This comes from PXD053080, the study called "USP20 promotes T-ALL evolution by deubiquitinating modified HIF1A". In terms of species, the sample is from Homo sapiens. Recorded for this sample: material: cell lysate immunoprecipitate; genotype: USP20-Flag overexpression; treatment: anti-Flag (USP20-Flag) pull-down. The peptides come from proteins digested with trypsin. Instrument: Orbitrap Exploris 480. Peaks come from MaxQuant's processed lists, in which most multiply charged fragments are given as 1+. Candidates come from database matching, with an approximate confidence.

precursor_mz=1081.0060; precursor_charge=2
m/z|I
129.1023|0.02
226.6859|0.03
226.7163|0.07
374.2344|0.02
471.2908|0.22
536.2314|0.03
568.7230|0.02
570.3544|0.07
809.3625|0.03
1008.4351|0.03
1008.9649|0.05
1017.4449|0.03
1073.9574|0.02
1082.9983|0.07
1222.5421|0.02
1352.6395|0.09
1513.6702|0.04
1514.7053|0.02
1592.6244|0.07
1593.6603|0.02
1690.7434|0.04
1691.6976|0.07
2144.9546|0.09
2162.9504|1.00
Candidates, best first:
1. KYEDIC(cam)PSTHNMDVPNIK (confidence 90%)
Explained intensity: 25%; Backbone bonds with an ion: 5 of 17; Residues the ladder does not order: K1-D4, I5-C6, P7-D13, N16-K18
Ions assigned: {"y(3)": 374.2344, "y(4)": 471.2908, "y(5)": 570.3544, "y(12)": 1352.6395, "b(4)": 536.2314, "b(6)": 809.3625, "b(14)": 1690.7434, "y(1)-H2O": 129.1023, "y(17)-NH3^2": 1008.4351}